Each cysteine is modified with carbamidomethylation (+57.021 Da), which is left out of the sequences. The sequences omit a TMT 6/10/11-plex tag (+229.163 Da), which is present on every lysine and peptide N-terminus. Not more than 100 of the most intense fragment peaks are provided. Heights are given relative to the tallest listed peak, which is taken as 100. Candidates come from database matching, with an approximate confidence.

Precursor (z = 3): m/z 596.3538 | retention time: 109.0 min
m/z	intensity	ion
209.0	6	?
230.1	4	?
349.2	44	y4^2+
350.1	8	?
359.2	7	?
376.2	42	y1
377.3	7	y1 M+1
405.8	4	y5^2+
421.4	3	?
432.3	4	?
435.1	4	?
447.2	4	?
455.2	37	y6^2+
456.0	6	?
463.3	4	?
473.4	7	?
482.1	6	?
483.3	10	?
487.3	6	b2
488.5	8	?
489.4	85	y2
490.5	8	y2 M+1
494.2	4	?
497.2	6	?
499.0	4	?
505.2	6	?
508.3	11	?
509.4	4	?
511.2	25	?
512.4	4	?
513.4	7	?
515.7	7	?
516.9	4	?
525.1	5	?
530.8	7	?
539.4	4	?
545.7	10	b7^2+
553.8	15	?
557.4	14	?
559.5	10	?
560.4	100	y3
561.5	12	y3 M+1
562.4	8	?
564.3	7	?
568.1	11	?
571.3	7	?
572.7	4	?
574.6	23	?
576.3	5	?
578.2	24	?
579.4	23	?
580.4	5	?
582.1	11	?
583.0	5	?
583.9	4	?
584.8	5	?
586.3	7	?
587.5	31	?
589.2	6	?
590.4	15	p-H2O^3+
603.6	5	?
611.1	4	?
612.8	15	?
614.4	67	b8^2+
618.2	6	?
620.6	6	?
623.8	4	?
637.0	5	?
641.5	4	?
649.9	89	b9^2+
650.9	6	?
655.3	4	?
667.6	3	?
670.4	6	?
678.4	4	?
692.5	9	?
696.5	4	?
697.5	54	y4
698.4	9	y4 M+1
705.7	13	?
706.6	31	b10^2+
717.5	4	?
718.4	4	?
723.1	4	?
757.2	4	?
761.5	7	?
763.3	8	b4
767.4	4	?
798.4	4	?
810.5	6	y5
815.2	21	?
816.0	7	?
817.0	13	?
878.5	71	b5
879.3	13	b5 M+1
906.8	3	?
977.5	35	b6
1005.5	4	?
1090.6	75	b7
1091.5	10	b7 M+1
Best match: EQYLDVLHALK
ID confidence: confident
Formula: C77[13C]8H137N17[15N]2O22
Precursor mass error: +0.1 ppm
Explained intensity: 59%
Backbone bonds with an ion: 8 of 10
Precursor neutral mass: 1786.040 Da
Order taken from the database: E1-Q2, Y3-L4

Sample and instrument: Sample source (organism): Homo sapiens. Recorded for this sample: fraction: 18. Peptides were generated by digestion with trypsin. Acquisition: CID on Orbitrap Fusion Lumos. Fragment m/z values are accurate only to about 0.5.